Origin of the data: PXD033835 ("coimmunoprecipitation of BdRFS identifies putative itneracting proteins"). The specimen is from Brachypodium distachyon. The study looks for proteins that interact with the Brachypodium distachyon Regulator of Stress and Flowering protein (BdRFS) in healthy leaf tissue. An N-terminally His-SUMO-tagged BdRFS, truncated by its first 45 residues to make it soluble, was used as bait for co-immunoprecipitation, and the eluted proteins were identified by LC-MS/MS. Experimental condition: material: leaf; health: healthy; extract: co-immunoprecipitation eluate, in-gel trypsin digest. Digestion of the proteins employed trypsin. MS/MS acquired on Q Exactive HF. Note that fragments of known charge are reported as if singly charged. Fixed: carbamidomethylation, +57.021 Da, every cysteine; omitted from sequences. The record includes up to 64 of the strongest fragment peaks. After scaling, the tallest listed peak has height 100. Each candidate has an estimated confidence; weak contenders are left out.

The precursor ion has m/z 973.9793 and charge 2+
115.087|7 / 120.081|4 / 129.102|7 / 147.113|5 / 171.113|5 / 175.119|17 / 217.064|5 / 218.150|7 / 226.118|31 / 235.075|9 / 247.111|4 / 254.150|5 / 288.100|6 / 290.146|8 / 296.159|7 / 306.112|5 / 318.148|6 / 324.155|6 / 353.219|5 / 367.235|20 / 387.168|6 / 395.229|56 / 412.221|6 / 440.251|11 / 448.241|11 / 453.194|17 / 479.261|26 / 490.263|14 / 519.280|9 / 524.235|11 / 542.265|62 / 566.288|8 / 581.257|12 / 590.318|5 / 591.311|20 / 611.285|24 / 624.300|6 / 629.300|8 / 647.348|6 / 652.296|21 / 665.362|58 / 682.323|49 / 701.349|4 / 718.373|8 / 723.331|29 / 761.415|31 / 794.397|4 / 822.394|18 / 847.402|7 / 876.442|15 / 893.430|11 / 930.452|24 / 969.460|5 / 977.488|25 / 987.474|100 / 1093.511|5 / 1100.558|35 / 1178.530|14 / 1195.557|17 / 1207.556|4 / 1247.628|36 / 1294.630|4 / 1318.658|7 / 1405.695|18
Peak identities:
120.081: immonium F
129.102: y1-H2O
147.113: y1
171.113: int(AV)
217.064: int(M[Oxidation]S-H2O)
218.150: y2
235.075: int(M[Oxidation]S)
247.111: int(VM[Oxidation])
288.100: int(M[Oxidation]SA-H2O)
296.159: b3
306.112: int(M[Oxidation]SA)
318.148: int(AVM[Oxidation])
367.235: a4
395.229: b4
448.241: y4
519.280: y5
542.265: b5
590.318: y6
611.285: b6-H2O
629.300: b6
682.323: b7-H2O
701.349: y7-NH3
718.373: y7
847.402: b8
930.452: y9
969.460: y10-H2O
987.474: y10
1100.558: y11
1247.628: y12
1318.658: y13
1405.695: y14
Putative peptide: [Gln->pyro-Glu]-QLAVM[Oxidation]SAFLGPDQAATEAK
Match probability: 99%
Mass error: -0.8 ppm
Matched intensity: 54%
Source protein: Thylakoid lumenal 29 kDa protein, chloroplastic (LOC100831503, I1J1F2)
Protein's organism: Brachypodium distachyon
Observed mass: 1945.944 Da